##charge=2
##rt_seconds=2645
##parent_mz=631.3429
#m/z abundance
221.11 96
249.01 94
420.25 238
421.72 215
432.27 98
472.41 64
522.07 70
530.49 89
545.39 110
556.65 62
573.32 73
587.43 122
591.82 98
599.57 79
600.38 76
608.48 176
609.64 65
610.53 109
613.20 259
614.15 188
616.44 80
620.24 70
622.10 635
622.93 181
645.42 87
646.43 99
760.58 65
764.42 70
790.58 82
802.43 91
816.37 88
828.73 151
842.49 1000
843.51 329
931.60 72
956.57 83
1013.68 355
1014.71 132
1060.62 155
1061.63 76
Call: FTGNPEALTLAK (confident)
PTMs: none | Molecular formula: C57H92N14O18 | Mass error: -0.1 ppm | Bonds covered: 7 of 11 | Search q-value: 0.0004 | Precursor neutral mass: 1260.671 Da
Annotation:
- y8, 842.49
- precursor-H2O^2, 622.10
- y10, 1013.68
- y8 M+1, 843.51
- b4, 420.25
- y8^2, 421.72
- y10 M+1, 1014.71
- y5, 545.39
- b6, 646.43
- y4, 432.27
- a2, 221.11
- b2, 249.01
- a8, 802.43
- y9, 956.57
- y6, 616.44
- b9, 931.60

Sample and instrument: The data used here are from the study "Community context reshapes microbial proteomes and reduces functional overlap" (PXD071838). Digestion enzyme: trypsin. Fragmentation type: CID. Fragments were measured at unit resolution, so match them within 0.5 m/z.